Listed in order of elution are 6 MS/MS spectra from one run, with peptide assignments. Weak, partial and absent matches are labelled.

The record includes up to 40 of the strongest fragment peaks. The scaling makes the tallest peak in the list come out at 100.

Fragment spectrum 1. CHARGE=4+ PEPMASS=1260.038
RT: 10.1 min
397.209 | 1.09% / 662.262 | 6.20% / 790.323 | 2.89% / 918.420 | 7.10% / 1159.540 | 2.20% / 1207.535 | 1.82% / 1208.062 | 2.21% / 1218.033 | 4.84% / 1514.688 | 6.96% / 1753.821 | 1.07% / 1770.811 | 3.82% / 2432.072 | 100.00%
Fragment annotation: none made
Peptide candidates: not identified
Observed mass: 5036.123 Da

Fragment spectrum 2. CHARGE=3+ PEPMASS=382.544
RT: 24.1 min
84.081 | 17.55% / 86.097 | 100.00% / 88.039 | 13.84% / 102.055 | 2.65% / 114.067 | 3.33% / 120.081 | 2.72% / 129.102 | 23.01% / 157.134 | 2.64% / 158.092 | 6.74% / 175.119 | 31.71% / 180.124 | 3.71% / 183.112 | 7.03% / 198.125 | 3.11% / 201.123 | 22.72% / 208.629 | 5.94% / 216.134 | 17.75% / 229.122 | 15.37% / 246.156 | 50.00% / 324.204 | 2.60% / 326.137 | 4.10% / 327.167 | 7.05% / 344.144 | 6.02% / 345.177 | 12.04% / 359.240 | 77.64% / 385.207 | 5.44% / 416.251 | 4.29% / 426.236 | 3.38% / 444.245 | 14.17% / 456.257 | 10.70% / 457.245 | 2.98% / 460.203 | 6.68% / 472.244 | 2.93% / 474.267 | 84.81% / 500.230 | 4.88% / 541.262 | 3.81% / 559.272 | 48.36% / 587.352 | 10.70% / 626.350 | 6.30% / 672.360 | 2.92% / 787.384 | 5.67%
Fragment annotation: none made
Peptide candidates: no peptide assigned
Observed mass: 1144.610 Da

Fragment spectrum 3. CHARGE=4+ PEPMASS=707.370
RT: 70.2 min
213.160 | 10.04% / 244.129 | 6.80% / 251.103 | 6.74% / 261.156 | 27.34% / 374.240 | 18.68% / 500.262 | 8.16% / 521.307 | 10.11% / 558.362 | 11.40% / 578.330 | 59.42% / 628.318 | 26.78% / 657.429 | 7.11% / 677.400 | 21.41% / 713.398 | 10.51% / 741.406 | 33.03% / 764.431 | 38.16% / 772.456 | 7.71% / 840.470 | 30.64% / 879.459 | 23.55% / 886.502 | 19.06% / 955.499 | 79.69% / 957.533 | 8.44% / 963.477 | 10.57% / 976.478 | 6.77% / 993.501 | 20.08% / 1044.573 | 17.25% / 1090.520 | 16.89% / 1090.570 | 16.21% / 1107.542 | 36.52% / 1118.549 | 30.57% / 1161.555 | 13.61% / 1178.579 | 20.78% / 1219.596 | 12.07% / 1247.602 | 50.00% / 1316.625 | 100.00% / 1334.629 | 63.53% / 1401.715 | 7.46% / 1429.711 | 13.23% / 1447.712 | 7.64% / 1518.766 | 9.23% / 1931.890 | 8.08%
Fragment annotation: none made
Peptide candidates: no peptide assigned
Observed mass: 2825.451 Da
Some peaks fit a peptide that may have been co-isolated: VIVNYATSDISANDVVQAIK, 3+, precursor 707.38. Ions: b2 213.160, y5 558.362, y6 657.429, y7 772.456, y8 886.502, y9 957.533, b9 963.477, y10 1044.573

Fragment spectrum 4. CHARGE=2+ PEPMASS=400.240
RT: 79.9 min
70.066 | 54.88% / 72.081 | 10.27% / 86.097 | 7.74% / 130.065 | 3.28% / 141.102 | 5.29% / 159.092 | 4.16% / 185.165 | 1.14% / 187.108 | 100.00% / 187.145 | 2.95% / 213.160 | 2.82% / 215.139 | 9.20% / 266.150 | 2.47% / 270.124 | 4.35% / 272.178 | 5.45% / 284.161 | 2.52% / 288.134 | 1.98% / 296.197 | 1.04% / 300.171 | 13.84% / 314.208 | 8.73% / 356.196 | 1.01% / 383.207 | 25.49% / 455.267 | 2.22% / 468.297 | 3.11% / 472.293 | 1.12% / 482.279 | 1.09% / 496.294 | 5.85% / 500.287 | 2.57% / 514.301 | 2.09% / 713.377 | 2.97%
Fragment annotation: none made
Peptide candidates: no confident match
Observed mass: 798.465 Da

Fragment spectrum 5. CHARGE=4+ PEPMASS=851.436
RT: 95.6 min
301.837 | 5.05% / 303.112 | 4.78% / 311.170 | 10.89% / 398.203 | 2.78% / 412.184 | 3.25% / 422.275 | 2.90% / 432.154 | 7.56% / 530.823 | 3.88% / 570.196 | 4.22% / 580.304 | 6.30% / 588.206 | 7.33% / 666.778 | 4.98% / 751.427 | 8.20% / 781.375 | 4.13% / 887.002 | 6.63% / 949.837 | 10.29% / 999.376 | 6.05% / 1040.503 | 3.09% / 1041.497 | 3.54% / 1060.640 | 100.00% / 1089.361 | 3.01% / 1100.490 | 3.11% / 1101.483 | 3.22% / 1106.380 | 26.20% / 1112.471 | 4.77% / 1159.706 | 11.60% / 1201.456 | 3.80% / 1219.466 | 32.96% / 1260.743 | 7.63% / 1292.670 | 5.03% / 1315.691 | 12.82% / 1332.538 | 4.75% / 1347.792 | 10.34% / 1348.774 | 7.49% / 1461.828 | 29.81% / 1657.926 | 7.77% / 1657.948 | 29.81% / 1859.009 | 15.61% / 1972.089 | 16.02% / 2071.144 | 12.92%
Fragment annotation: none made
Peptide candidates: unidentified
Observed mass: 3401.715 Da

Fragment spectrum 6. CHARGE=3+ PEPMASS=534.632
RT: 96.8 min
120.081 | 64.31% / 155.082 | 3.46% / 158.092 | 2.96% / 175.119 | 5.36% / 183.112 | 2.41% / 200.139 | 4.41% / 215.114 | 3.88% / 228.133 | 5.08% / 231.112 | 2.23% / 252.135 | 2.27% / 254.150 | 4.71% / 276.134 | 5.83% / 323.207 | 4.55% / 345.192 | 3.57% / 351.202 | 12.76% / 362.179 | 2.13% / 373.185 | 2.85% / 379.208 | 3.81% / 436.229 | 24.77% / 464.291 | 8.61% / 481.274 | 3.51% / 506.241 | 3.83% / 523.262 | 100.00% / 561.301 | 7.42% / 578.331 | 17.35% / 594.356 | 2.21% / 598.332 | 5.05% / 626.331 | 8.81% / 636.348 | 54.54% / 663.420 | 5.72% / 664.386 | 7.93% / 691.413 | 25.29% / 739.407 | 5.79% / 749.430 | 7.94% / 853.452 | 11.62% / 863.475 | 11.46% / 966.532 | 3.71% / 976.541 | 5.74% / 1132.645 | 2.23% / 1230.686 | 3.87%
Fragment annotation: none made
Peptide candidates: unknown
Observed mass: 1600.874 Da

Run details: organism=Sordaria macrospora. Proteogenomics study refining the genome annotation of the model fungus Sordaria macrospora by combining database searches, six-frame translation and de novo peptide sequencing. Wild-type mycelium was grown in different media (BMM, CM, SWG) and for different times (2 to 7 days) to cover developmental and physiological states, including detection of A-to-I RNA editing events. The sample: strain: R19027 (wild type); genotype: wild type; genome: PRJNA391581; material: mycelium; time: 7 days; medium: BMM liquid medium; method: trypsin digestion, pH 8. Enzyme: trypsin.